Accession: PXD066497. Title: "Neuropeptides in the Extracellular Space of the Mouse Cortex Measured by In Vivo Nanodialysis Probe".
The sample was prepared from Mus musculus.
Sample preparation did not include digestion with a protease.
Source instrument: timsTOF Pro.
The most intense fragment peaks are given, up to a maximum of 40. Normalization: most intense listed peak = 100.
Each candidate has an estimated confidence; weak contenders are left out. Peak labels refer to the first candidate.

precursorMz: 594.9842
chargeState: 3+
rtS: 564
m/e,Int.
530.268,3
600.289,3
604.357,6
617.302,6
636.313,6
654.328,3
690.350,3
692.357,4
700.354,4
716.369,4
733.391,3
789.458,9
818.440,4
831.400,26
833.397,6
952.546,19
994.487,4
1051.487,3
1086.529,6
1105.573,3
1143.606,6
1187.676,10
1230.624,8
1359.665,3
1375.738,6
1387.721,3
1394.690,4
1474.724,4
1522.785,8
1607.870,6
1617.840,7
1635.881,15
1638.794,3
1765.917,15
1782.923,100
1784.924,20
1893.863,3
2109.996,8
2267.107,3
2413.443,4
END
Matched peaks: y5 604.357 | y8 952.546 | b4 530.268 | b5 617.302 | b6 716.369 | b7 831.400 | b9 1051.487 | b11 2+ 654.328 | b12 1394.690 | b13 1522.785 | b14 1635.881 | b14 2+ 818.440 | b5-NH3 600.289 | b14-H2O 1617.840 | a14 1607.870 | precursor 1782.923
Putative peptide: MERLSVDYGKKSKLE
Chance of being right: 99%
Mods: none
Matched intensity: 61%
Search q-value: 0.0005
Measured neutral mass: 1781.931 Da